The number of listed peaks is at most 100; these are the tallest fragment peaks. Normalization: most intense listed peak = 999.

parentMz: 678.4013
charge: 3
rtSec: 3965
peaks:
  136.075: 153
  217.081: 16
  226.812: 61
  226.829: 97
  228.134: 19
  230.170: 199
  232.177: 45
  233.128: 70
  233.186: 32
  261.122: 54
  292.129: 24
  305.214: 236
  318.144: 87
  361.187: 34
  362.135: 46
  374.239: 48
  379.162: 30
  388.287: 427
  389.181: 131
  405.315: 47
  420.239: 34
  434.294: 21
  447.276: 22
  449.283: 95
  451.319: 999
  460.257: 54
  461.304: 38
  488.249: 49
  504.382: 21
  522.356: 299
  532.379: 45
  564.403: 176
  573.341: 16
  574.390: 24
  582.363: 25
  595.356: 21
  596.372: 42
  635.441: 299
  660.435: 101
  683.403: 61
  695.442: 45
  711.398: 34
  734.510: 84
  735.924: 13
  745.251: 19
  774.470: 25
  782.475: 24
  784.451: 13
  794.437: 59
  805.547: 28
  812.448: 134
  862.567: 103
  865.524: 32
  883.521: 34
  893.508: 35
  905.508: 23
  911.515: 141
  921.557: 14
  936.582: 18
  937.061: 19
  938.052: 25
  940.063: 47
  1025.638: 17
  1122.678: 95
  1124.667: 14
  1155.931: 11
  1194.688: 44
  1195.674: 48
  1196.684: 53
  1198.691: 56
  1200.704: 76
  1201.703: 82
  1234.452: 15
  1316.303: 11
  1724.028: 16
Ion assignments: 451.319: y_1 | 522.356: y_2 | 635.441: y_3 | 734.510: y_4 | 805.547: y_5 | 862.567: y_6 | 1025.638: y_7 | 1122.678: y_8 | 217.081: b_2 | 812.448: b_4 | 911.515: b_5 | 434.294: y_1-NH3 | 362.135: b_3-H2O | 794.437: b_4-H2O | 893.508: b_5-H2O | 784.451: a_4 | 883.521: a_5 | 228.134: internal GAV | 233.128: internal PY-CO | 261.122: internal PY | 292.129: internal YGA | 318.144: internal PYG | 389.181: internal PYGA | 488.249: internal PYGAV | 504.382: internal K[+304.2071]V-CO | 532.379: internal K[+304.2071]V | 596.372: internal YK[+304.2071] | 683.403: internal SYK[+304.2071] | 695.442: internal YK[+304.2071]V | 782.475: internal SYK[+304.2071]V | 136.075: Y immonium | 305.214: whole tag
Proposed peptide: ESYK[+304.2071]VPYGAVLAK[+304.2071] 99%
Theoretical neutral mass: 2032.1854 Da | Precursor error: -1.6 ppm | Matched intensity: 60% | Backbone bonds with an ion: 10 of 12 | Neutral mass: 2032.182 Da

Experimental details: The proteins were cleaved with trypsin. The measurements were made on Orbitrap Fusion Lumos.